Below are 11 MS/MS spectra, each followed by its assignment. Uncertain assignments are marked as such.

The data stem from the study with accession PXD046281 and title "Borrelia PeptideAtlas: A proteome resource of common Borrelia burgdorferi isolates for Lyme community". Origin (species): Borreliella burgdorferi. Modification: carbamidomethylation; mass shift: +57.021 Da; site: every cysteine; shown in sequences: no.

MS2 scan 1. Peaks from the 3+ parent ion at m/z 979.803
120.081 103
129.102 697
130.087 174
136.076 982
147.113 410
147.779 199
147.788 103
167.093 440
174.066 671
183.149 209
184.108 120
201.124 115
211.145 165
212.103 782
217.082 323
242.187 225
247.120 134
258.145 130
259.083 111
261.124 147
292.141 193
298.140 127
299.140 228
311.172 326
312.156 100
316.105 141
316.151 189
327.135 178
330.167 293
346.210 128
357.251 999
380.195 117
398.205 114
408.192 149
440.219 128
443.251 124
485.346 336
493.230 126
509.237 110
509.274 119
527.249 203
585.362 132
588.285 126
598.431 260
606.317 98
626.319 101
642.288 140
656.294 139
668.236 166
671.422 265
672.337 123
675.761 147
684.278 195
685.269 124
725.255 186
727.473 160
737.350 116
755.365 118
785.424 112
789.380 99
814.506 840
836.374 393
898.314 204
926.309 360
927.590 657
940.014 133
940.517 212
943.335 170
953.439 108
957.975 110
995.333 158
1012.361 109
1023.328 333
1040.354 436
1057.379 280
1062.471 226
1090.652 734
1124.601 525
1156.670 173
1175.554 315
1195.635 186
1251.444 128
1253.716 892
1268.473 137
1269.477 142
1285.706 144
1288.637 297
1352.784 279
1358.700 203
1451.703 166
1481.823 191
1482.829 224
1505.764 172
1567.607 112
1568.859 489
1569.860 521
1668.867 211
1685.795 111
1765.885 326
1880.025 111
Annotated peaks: none made
Best candidate: unidentified

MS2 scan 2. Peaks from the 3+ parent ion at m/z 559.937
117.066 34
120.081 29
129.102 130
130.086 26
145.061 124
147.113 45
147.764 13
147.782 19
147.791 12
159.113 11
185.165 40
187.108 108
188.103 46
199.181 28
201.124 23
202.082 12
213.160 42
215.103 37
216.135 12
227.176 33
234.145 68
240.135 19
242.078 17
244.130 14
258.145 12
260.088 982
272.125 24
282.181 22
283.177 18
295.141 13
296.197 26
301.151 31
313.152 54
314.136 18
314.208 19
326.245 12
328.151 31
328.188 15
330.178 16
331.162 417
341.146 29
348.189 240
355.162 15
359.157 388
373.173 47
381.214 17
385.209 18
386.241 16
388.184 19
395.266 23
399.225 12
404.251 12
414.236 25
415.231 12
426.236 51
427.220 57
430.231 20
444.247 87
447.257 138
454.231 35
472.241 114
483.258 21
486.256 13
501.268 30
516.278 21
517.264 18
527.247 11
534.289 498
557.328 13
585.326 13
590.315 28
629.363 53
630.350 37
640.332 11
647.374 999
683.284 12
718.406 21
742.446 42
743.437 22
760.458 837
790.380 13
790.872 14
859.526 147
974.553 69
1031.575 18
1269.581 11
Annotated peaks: none made
Best candidate: no peptide assigned

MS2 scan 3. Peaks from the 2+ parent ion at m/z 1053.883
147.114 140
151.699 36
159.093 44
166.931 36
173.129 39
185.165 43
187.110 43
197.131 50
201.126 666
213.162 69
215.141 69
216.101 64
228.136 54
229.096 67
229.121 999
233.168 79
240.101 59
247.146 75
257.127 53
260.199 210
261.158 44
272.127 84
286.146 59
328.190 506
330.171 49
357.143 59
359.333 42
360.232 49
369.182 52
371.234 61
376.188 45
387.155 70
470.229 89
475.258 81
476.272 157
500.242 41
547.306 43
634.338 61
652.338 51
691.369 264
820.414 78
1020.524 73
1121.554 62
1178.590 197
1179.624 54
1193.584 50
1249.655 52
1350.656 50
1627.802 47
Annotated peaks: y1 +K (147.114), y2 +I (260.199), y4 +SE (476.272), y5 +A (547.306), y6 +S (634.338), y7 +G (691.369), y8 +E (820.414), y10 +SL (1020.524), b2 +(pyro)-QQ (240.101), y3-18 (371.234), GSA internal (216.101), SLE internal (330.171)
Best candidate: (pyro)-QQY(ph)NT(ph)AGT(ph)SLEGSASEIK
Estimated probability: 70%
Close rivals: (pyro)-QQY(ph)NT(ph)AGTS(ph)LEGSASEIK 10%; (pyro)-QQYNT(ph)AGT(ph)S(ph)LEGSASEIK 10%; (pyro)-QQY(ph)NTAGT(ph)S(ph)LEGSASEIK 5%
Positional isomers that this scan does not fully resolve.

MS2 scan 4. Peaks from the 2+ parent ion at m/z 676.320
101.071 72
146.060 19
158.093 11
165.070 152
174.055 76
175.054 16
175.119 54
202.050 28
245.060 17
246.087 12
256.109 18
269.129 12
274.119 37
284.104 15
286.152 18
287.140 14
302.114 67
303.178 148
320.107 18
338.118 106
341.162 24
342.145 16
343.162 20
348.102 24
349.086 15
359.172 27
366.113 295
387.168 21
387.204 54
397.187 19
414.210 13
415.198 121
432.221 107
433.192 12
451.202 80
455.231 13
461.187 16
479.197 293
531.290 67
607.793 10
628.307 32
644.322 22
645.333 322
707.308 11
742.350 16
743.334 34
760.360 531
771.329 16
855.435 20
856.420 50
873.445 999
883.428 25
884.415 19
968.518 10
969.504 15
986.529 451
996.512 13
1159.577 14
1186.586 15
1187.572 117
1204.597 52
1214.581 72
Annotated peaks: none made
Best candidate: no peptide assigned

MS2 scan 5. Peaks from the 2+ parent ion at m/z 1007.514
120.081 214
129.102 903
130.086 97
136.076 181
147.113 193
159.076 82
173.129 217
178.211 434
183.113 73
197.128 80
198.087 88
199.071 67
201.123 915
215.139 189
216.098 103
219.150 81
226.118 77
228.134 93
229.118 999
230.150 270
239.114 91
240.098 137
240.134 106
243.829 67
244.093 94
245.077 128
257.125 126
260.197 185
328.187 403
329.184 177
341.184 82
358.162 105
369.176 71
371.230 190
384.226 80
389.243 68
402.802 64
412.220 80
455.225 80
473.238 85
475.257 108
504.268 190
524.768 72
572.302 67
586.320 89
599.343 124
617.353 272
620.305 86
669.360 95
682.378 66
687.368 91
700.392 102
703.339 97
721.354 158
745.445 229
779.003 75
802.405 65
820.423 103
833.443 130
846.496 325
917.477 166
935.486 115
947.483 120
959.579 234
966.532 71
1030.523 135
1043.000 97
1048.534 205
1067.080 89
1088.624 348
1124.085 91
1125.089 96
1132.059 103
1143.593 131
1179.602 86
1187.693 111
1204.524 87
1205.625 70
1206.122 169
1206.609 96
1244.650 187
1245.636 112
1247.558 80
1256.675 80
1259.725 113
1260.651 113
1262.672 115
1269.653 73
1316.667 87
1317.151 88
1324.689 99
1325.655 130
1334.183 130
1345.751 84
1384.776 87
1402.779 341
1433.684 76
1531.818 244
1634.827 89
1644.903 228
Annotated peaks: y1 +K (147.113), y2 +I (260.197), y3 +E (389.243), y4 +D (504.268), y5 +L (617.353), y6 +K (745.445), y7 +T (846.496), y8 +I (959.579), y9 +E (1088.624), y10 +V (1187.693), y12 +SA (1345.751), y13 +G (1402.779), y14 +E (1531.818), y15 +L (1644.903), y1-18 (129.102), y1-17 (130.086), y3-18 (371.230), y5-18 (599.343), y13-18 (1384.776), GSA-18 internal (198.087), GSA internal (216.098), LDE internal (358.162)
Best candidate: GT(ph)KLEGSAVEITKLDEIK with an M+3 precursor
Estimated probability: 99%

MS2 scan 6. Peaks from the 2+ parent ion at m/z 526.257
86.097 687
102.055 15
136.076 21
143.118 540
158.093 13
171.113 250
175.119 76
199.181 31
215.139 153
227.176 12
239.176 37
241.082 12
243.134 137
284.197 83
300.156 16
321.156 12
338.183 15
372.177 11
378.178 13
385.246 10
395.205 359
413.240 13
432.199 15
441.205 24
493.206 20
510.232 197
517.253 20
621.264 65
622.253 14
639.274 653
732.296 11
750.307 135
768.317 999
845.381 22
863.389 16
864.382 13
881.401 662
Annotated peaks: none made
Best candidate: unidentified

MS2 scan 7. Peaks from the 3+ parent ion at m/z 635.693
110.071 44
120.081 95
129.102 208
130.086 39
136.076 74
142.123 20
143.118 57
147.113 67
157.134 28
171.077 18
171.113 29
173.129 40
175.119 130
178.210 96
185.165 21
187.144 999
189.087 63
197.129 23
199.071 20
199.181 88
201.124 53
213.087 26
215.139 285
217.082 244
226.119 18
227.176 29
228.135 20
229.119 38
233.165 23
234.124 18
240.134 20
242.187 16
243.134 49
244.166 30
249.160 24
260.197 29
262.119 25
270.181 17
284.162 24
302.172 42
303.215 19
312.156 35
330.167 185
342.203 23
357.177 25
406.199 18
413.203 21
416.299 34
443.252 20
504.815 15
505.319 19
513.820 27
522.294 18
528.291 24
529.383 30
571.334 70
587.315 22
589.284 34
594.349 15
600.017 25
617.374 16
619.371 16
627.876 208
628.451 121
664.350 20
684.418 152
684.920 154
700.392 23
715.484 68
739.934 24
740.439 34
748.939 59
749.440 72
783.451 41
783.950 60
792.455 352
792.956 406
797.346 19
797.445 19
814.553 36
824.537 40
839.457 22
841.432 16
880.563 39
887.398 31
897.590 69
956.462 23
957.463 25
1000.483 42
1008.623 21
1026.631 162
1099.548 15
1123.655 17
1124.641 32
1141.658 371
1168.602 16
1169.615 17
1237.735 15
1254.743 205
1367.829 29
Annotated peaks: none made
Best candidate: no peptide assigned

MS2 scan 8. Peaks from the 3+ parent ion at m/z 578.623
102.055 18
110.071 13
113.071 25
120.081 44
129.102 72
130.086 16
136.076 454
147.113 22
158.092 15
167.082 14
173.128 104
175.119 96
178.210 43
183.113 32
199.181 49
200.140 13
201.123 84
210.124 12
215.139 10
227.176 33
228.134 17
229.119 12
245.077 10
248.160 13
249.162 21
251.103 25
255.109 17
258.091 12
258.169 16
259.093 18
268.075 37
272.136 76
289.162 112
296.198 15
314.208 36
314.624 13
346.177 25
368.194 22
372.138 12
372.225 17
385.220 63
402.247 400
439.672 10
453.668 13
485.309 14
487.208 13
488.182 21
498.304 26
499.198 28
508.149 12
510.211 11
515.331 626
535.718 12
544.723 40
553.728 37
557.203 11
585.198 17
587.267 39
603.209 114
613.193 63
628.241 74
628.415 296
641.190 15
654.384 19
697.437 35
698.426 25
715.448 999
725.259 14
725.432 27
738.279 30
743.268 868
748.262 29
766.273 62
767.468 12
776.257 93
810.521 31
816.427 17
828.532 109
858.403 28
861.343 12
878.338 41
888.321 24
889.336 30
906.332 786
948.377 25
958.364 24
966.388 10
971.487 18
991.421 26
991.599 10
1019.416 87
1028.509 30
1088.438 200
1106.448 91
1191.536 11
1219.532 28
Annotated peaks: none made
Best candidate: no reliable match

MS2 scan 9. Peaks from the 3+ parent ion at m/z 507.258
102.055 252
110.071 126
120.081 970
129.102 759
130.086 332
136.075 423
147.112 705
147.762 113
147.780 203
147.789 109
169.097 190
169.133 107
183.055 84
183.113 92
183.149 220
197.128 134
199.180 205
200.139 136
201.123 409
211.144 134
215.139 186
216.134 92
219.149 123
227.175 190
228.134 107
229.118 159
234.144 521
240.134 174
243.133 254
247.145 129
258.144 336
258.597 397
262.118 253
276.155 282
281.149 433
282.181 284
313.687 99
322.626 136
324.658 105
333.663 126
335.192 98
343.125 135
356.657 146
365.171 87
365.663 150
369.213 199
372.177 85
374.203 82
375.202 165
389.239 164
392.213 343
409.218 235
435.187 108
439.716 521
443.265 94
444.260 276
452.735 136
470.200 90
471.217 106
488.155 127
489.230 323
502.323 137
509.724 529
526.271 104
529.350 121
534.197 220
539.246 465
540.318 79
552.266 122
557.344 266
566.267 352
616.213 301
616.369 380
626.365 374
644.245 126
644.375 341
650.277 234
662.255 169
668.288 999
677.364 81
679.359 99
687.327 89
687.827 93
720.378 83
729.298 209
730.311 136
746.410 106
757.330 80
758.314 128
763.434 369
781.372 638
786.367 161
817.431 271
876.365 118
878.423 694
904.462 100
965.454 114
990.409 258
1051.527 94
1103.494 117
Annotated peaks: none made
Best candidate: none found

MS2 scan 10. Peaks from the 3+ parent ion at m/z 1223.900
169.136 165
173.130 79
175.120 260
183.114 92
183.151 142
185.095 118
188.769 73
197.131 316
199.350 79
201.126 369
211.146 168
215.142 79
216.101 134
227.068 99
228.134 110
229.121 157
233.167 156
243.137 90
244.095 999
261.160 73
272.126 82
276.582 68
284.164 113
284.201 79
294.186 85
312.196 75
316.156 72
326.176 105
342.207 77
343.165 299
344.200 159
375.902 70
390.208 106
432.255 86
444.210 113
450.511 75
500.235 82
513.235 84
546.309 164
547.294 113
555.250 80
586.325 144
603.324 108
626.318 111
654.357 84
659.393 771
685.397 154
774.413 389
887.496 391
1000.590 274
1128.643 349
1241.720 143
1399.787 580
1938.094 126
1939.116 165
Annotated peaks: none made
Best candidate: no peptide assigned

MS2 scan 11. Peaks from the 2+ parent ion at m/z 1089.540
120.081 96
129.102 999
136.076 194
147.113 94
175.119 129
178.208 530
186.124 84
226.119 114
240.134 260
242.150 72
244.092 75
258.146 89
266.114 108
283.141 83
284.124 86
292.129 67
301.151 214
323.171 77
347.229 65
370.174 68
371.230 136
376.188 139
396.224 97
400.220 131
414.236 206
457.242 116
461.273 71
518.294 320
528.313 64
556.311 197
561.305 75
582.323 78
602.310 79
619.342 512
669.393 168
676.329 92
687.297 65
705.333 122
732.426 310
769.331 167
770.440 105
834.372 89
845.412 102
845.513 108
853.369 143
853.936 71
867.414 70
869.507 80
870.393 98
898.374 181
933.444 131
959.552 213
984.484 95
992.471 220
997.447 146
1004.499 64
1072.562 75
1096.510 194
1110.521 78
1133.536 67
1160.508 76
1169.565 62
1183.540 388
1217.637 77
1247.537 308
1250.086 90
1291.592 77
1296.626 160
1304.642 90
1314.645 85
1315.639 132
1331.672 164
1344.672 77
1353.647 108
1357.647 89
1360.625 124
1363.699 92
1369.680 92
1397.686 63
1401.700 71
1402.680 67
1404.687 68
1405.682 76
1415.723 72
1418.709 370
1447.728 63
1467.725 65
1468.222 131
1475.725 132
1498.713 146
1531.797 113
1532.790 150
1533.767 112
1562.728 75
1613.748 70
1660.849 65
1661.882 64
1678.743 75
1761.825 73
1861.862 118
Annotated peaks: y1 +K (147.113), y3 +SL (347.229), y4 +N (461.273), y5 +G (518.294), y6 +T (619.342), y7 +I (732.426), y8 +L (845.513), y9 +N (959.552), y11 +EE (1217.637), y12 +N (1331.672), y13 +S (1418.709), y14 +I (1531.797), y1-18 (129.102), y6-17 (602.310), y12-17 (1314.645), immonium F (120.081), immonium Y (136.076), y12-17+i (1315.639), y14+i (1532.790)
Best candidate: KFY(ph)QISNEENLITGNSLK
Estimated probability: 98%